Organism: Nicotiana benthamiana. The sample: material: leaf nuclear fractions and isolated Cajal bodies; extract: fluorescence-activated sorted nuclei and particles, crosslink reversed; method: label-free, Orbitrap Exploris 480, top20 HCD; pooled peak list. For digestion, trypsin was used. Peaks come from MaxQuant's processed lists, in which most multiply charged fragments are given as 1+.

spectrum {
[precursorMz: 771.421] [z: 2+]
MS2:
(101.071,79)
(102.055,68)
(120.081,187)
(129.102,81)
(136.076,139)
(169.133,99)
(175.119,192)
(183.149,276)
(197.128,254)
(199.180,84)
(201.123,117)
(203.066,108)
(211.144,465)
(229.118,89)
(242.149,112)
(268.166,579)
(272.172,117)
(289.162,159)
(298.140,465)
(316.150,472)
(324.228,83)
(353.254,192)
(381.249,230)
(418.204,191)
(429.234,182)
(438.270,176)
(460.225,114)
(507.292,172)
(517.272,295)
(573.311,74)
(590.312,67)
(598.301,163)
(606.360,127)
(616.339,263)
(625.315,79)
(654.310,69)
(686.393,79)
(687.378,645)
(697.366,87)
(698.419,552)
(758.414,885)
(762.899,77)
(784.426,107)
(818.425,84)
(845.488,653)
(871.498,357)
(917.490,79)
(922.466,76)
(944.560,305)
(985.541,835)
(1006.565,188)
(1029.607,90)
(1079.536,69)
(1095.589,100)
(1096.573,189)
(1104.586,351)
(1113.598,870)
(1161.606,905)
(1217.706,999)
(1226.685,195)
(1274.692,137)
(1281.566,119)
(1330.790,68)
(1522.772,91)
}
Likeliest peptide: DSLLQNLAAVVENR - 99%
Modified residues: none | Calculated monoisotopic mass: 1540.8209 Da | Intensity explained: 45% | Backbone bonds with an ion: 12 of 13 | Precursor neutral mass: 1540.827 Da
Fragment annotation: 101.071 Imm-Q | 102.055 Imm-E | 175.119 y1 | 201.123 int SL | 203.066 b2 | 229.118 int VE | 242.149 int LQ | 289.162 y2 | 298.140 b3-H2O | 316.150 b3 | 418.204 y3 | 429.234 b4 | 517.272 y4 | 616.339 y5 | 654.310 b6-NH3 | 687.378 y6 | 758.414 y7 | 762.899 p-NH3++ | 784.426 b7 | 871.498 y8 | 985.541 y9 | 1095.589 y10-H2O | 1096.573 y10-NH3 | 1113.598 y10 | 1226.685 y11